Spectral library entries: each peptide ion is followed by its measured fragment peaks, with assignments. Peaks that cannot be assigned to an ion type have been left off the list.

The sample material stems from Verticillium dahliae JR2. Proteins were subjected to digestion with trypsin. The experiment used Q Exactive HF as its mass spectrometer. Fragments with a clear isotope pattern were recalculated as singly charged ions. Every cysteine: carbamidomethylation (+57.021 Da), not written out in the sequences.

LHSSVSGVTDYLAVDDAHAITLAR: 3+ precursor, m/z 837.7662
[
- 251.151,100% [b2]
- 1252.664,88% [y12]
- 1082.560,66% [y10]
- 1181.627,51% [y11]
- 644.411,33% [y6]
- 1365.746,32% [y13]
- 967.532,30% [y9]
- 983.477,25% [b10]
- 338.183,20% [b3]
- 460.286,20% [y4]
- 1146.543,19% [b11]
- 573.372,18% [y5]
- 1988.017,18% [y19]
- 2398.197,17% [y23]
- 223.156,16% [a2]
- 506.272,14% [b5-H2O]
- 781.469,13% [y7]
- 1643.834,12% [y15]
- 767.406,12% [b8]
- 1744.903,10% [y16]
- 407.204,9% [b4-H2O]
- 225.099,8% [HS internal]
- 524.282,8% [b5]
- 1528.803,8% [y14]
- 1131.083,8% [y22^2]
- 591.319,8% [y11^2]
- 2174.087,7% [y21]
- 175.119,7% [y1]
- 872.952,7% [y16^2]
- 1330.653,6% [b13]
- 668.334,6% [b7]
- 2380.166,6% [y23-H2O]
- 320.172,6% [b3-H2O]
- 965.467,6% [b10-H2O]
- 425.211,6% [b4]
- 246.155,6% [y2]
- 852.504,5% [y8]
- 496.290,5% [a5]
- 683.384,5% [y13^2]
- 764.906,4% [y14^2]
- 573.777,4% [b11^2]
- 380.144,4% [TDY internal]
- 611.308,4% [b6]
- 359.238,4% [y3]
- 1259.618,4% [b12]
- 650.322,3% [b7-H2O]
- 593.303,3% [b6-H2O]
- 822.431,3% [y15^2]
- 217.082,3% [TD internal]
- 244.129,3% [VSG internal]
- 749.386,3% [b8-H2O]
- 1843.946,3% [y17]
- 209.102,3% [AH internal]
- 187.108,3% [SV internal]
- 215.138,2% [IT internal]
- 425.724,2% [b9-H2O^2]
]
Posterior probability: 99%

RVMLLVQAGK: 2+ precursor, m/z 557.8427
[
- 1114.680,100% [precursor]
- 712.456,27% [b6]
- 204.135,24% [y2]
- 613.387,21% [b5]
- 275.171,20% [y3]
- 129.103,18% [y1-H2O]
- 840.514,16% [b7]
- 147.113,12% [y1]
- 86.097,12% [imm L/I]
- 883.558,10% [a8]
- 911.552,9% [b8]
- 84.081,9% [imm K-NH3]
- 968.571,8% [b9]
- 101.071,8% [imm Q]
- 186.124,7% [y2-H2O]
- 130.087,7% [y1-NH3]
- 684.460,7% [a6]
- 386.204,7% [y4-NH3]
- 403.232,5% [y4]
- 500.303,4% [b4]
- 812.518,4% [a7]
- 84.045,4% [imm Q-NH3]
- 502.300,3% [y5]
- 385.219,3% [y4-H2O]
- 585.390,3% [a5]
- 187.108,3% [y2-NH3]
- 258.145,1% [y3-NH3]
- 596.364,1% [b5-NH3]
- 695.427,1% [b6-NH3]
- 257.162,1% [y3-H2O]
- 472.305,1% [a4]
- 823.495,1% [b7-NH3]
]
Posterior probability: 99%

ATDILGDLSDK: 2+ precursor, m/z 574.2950
[
- 747.390,100% [y7]
- 634.305,99% [y6]
- 288.119,73% [b3]
- 270.109,66% [b3-H2O]
- 975.502,44% [y9]
- 145.097,40% [a2]
- 201.124,40% [LS internal]
- 86.097,37% [imm L/I]
- 173.092,34% [b2]
- 373.209,33% [a4]
- 349.172,30% [y3]
- 462.256,30% [y4]
- 155.082,27% [b2-H2O]
- 401.204,24% [b4]
- 860.475,24% [y8]
- 286.139,16% [LGD internal]
- 262.140,14% [y2]
- 229.118,13% [DI internal]
- 147.113,11% [y1]
- 129.103,10% [y1-H2O]
- 577.283,9% [y5]
- 217.082,7% [TD internal]
- 173.128,6% [LS-CO internal]
- 199.180,4% [IL-CO internal]
- 84.082,3% [imm K-NH3]
- 199.071,3% [TD-H2O internal]
- 130.086,3% [y1-NH3]
- 399.221,2% [DILG internal]
- 444.246,2% [y4-H2O]
- 316.149,2% [DLS internal]
- 383.192,2% [b4-H2O]
- 616.293,2% [y6-H2O]
- 227.174,2% [IL internal]
- 189.088,2% [TD-CO internal]
- 183.112,2% [LS-H2O internal]
- 244.128,2% [y2-H2O]
]
Posterior probability: 99%

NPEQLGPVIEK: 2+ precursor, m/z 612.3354
[
- 642.383,100% [y6]
- 195.076,54% [b2-NH3]
- 212.103,46% [b2]
- 755.465,41% [y7]
- 389.238,33% [y3]
- 86.097,32% [imm L/I]
- 147.113,29% [y1]
- 258.145,28% [y2-H2O]
- 355.161,28% [PEQ internal]
- 324.119,25% [b3-NH3]
- 276.155,25% [y2]
- 341.145,24% [b3]
- 883.523,23% [y8]
- 585.360,21% [y5]
- 1109.616,21% [y10]
- 1012.573,20% [y9]
- 129.102,20% [y1-H2O]
- 102.055,19% [imm E]
- 184.108,17% [a2]
- 254.150,13% [GPV internal]
- 101.072,11% [imm Q]
- 323.136,11% [b3-H2O]
- 130.087,10% [y1-NH3]
- 469.206,10% [b4]
- 452.179,9% [b4-NH3]
- 367.233,8% [LGPV internal]
- 565.265,8% [b5-NH3]
- 994.558,8% [y9-H2O]
- 865.517,4% [y8-H2O]
- 582.289,4% [b5]
- 525.270,4% [PEQLG internal]
]
Posterior probability: 99%

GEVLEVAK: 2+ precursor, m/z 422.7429
[
- 159.077,100% [a2]
- 187.072,84% [b2]
- 72.081,64% [imm V]
- 559.346,57% [y5]
- 658.415,53% [y6]
- 317.218,36% [y3]
- 86.097,32% [imm L/I]
- 218.150,31% [y2]
- 342.201,30% [EVL internal]
- 446.260,26% [y4]
- 129.102,25% [y1-H2O]
- 147.113,24% [y1]
- 243.134,22% [LE internal]
- 185.165,20% [VL-CO internal]
- 213.160,20% [VL internal]
- 84.081,19% [imm K-NH3]
- 143.118,16% [VA-CO internal]
- 102.055,14% [imm E]
- 286.139,11% [b3]
- 130.086,11% [y1-NH3]
- 84.045,10% [imm E-H2O]
- 200.139,5% [y2-H2O]
- 215.138,4% [LE-CO internal]
- 428.252,4% [y4-H2O]
- 201.124,4% [y2-NH3]
- 171.113,3% [VA internal]
]
Posterior probability: 99%